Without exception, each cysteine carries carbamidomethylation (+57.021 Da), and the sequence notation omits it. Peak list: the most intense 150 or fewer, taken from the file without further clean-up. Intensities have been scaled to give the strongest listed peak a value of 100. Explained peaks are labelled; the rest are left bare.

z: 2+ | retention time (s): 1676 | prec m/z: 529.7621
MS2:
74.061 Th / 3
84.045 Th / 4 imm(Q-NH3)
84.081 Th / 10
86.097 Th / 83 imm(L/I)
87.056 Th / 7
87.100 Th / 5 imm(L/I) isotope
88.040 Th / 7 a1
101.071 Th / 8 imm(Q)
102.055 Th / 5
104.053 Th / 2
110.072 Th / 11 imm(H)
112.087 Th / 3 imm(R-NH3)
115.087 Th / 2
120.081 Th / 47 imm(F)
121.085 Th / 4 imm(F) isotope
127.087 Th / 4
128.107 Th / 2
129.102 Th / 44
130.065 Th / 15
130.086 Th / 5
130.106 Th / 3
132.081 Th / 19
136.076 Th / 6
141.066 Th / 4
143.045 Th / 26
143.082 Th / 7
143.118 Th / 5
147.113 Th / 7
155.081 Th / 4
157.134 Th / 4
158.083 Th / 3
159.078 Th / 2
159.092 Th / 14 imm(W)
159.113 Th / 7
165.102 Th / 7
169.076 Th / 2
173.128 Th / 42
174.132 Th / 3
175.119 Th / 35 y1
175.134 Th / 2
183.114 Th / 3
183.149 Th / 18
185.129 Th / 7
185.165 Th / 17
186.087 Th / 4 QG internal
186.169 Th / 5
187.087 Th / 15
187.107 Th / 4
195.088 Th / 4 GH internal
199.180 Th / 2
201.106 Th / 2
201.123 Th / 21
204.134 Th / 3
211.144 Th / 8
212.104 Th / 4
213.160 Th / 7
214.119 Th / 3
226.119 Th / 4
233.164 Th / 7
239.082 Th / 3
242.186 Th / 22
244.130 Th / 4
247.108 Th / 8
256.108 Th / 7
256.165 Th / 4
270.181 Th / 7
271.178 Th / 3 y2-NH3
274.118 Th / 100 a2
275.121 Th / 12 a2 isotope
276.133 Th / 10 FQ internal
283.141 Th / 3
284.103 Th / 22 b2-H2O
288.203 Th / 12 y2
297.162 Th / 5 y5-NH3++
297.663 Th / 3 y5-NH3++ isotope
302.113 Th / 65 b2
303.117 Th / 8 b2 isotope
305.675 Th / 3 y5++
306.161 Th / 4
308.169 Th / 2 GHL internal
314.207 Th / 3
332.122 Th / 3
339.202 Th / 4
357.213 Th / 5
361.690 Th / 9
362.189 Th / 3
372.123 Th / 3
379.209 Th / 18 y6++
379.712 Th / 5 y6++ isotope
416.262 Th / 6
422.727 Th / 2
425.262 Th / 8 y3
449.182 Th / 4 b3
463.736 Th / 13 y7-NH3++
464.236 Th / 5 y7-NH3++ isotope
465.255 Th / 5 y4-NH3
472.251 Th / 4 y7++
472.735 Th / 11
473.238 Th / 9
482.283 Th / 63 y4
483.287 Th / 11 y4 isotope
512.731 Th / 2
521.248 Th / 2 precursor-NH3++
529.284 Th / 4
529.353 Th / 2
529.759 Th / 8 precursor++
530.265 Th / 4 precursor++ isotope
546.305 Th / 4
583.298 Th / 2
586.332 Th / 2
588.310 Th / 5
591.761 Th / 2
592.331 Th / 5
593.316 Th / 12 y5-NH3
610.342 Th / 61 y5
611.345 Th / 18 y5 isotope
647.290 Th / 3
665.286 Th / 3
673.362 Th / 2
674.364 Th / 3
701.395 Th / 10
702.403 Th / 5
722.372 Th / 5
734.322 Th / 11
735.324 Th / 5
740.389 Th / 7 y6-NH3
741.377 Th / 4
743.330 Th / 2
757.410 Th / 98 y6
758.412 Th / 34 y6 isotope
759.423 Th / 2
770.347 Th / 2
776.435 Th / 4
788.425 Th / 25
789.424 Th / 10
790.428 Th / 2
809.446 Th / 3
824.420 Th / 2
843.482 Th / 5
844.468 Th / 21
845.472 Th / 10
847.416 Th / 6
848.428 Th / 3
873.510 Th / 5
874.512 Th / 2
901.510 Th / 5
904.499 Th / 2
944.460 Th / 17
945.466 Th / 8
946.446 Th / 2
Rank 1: DWFQGHLR, 99%
Formula: C49H67N15O12
Precursor mass error: +0.3 ppm
Intensity explained: 55%
Bonds covered: 7 of 7
From protein: Myogenesis-regulating glycosidase (MYORG, Q6NSJ0)
Taxon: Homo sapiens
Order not fixed by the main ion series: none
Likely also present: SILAAANPISGHYDR (3+, m/z 528.94): b2 201.12, b3 314.21, y5 647.29, y6 734.32, y8 944.46

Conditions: Source organism: Homo sapiens. Experimental condition: run type: fraction series; strain: Hep3B; material: cells; health: hepatocellular carcinoma; method: Q Exactive, data-dependent LC-MS/MS; fraction: fraction 9. The peptide ions were fragmented by HCD.